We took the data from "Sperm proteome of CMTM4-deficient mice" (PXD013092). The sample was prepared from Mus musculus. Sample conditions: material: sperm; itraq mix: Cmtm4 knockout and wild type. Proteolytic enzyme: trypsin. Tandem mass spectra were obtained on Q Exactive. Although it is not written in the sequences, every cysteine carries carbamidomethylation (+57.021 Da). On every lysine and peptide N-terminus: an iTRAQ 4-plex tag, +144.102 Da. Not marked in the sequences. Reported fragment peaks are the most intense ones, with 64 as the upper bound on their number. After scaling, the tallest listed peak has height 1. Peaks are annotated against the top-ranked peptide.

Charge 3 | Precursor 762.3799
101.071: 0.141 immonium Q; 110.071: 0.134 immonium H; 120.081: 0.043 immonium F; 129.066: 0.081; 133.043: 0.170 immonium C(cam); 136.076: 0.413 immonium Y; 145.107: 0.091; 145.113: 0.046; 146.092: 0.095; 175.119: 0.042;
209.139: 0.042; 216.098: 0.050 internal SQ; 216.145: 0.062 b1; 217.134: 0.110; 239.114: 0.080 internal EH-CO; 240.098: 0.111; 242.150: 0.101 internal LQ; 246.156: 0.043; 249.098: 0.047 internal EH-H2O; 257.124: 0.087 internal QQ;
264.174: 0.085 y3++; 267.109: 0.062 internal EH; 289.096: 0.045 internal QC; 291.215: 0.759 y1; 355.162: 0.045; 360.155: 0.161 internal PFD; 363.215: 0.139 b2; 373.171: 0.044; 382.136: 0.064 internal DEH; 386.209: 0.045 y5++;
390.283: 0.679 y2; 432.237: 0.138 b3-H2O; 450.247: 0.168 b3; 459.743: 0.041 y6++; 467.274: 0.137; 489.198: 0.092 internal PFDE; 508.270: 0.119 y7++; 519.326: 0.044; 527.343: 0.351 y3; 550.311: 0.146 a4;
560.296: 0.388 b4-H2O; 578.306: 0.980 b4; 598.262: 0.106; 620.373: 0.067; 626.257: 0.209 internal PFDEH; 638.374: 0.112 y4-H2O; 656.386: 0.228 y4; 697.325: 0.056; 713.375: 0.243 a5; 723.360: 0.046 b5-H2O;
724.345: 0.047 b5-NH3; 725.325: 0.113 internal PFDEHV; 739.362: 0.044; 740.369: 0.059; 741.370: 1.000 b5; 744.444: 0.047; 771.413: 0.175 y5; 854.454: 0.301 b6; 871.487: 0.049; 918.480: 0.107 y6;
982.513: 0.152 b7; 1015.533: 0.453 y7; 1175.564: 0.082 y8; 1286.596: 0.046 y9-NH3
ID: AFSQYLQQCPFDEHVK
ID confidence: almost certain
Mods: only the fixed ones; Elemental formula: C98[13C]6H153N25[15N]2O29S; Source protein: Albumin (ALB, P02769); Residues: 50-65; Observed mass: 2284.118 Da